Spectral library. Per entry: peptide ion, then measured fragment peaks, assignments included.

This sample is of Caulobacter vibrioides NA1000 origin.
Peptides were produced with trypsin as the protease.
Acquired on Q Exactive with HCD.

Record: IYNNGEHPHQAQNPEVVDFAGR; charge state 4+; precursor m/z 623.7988
175.119 / 4.9 <y1>;
199.107 / 13.4 <internal PE-28>;
227.102 / 31.7 <internal PE>;
239.094 / 12.2;
249.159 / 30.0 <a2>;
277.154 / 10.7 <b2>;
303.177 / 13.8 <y3>;
326.170 / 11.9 <internal PEV>;
450.245 / 62.9 <y4>;
495.256 / 18.2 <y9^2>;
501.896 / 12.2 <b13^3>;
502.228 / 14.9 <b13^3 isotope>;
519.911 / 12.4;
554.341 / 5.2;
565.272 / 88.3 <y5>;
614.263 / 12.9;
631.291 / 13.1 <b11^2>;
653.326 / 5.1;
664.340 / 100.0 <y6>;
666.340 / 10.1;
667.430 / 5.5;
676.315 / 9.9 <internal PHQAQN>;
677.310 / 5.7;
695.313 / 25.4 <b12^2>;
695.810 / 33.3 <b12^2 isotope>;
718.800 / 5.0;
730.336 / 4.9;
743.825 / 20.5 <b13-17^2>;
752.338 / 95.8 <b13^2>;
763.409 / 80.1 <y7>;
828.362 / 9.6 <b7>;
851.388 / 8.9;
857.382 / 7.5;
865.387 / 33.9 <b15^2>;
874.441 / 5.1 <y8-18>;
893.457 / 5.3;
902.420 / 4.9;
914.920 / 8.8 <b16^2>;
989.508 / 10.5 <y9>;
1009.356 / 10.7
Confidence in the match: 99%